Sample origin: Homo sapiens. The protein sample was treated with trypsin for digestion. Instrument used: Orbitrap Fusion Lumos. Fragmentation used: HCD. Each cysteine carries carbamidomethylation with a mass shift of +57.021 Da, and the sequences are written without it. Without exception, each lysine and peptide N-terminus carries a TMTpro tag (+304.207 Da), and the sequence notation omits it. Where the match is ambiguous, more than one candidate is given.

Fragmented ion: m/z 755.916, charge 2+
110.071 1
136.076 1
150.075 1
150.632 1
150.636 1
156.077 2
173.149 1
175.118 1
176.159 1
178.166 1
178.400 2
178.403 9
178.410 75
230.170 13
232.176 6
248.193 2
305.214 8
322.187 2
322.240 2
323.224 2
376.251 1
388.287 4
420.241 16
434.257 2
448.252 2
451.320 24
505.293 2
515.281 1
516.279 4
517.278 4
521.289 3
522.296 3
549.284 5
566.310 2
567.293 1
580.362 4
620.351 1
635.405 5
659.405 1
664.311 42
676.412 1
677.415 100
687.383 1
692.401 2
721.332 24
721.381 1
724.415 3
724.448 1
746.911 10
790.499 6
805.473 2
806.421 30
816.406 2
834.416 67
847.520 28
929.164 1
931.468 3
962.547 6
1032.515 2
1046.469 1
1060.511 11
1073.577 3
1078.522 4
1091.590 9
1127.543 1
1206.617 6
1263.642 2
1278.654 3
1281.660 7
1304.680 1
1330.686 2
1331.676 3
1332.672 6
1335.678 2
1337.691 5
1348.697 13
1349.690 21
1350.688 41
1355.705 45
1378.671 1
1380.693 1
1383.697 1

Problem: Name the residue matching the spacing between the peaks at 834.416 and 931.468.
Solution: They sit 97.052 apart, and that matches proline (P) (residue mass 97.053).

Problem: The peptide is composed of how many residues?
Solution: It has 8 residues.

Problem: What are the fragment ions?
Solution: 305.214: tag ion | 420.241: b1 | 451.320: y1 | 521.289: a2 | 549.284: b2 | 580.362: y2 | 659.405: y3-H2O | 664.311: b3 | 677.415: y3 | 721.332: b4 | 746.911: parent-H2O 2+ | 790.499: y4 | 806.421: a5 | 816.406: b5-H2O | 834.416: b5 | 847.520: y5 | 931.468: b6 | 962.547: y6 | 1032.515: a7 | 1060.511: b7 | 1073.577: y7-H2O | 1091.590: y7

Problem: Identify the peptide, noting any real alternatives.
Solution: DEDGLPEK, probability 99%

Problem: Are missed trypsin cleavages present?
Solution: The peptide contains none.